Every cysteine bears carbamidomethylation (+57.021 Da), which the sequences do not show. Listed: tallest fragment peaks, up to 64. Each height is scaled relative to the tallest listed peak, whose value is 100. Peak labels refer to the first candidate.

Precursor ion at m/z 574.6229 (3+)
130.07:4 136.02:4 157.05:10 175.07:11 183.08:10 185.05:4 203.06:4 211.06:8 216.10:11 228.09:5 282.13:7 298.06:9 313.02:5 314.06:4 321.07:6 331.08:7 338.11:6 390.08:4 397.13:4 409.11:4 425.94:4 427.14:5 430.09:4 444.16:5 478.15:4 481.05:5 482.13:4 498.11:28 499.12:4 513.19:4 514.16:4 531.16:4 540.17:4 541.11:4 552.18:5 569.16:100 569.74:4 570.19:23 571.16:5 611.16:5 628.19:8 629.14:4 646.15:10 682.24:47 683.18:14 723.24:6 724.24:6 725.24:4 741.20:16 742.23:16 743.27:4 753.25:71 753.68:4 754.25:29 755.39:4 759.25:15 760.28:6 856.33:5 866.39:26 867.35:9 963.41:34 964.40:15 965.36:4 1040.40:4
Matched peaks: 175.07: y1 +R, 338.11: y2 +Y, 498.11: y3 +C, 569.16: y4 +A, 682.24: y5 +I, 753.25: y6 +A, 866.39: y7 +L, 963.41: y8 +P, 203.06: b2 +DS, 430.09: b4 +LN, 531.16: b5 +T, 646.15: b6 +D, 759.25: b7 +L, 856.33: b8 +P, 1040.40: b10 +LA, 157.05: y1-H2O, 321.07: y2-NH3, 481.05: y3-NH3, 552.18: y4-NH3, 185.05: b2-H2O, 298.06: b3-H2O, 513.19: b5-H2O, 514.16: b5-NH3, 628.19: b6-H2O, 741.20: b7-H2O, 742.23: b7-NH3, 136.02: immonium Y, 499.12: y3 iso1, 683.18: y5 iso1, 743.27: b7-NH3 iso1, 867.35: y7 iso1, 964.40: y8 iso1
Candidate: DSLNTDLPLAIACYR - very high, 99%
Chemical formula: C74H120N20O25S
Precursor error: +0.8 ppm
Matched intensity: 71%
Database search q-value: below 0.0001
Species: Trichodesmium erythraeum

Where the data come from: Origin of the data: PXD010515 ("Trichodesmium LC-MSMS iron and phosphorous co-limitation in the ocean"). Taxon: Trichodesmium erythraeum IMS101. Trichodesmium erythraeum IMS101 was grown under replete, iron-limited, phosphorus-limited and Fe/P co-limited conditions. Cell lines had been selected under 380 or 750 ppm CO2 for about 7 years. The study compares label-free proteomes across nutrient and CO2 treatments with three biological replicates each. Recorded for this sample: strain: IMS101. The proteins underwent trypsin digestion. The mass spectrometer was Orbitrap Fusion. Fragment masses are of low resolution, good to about 0.5 m/z.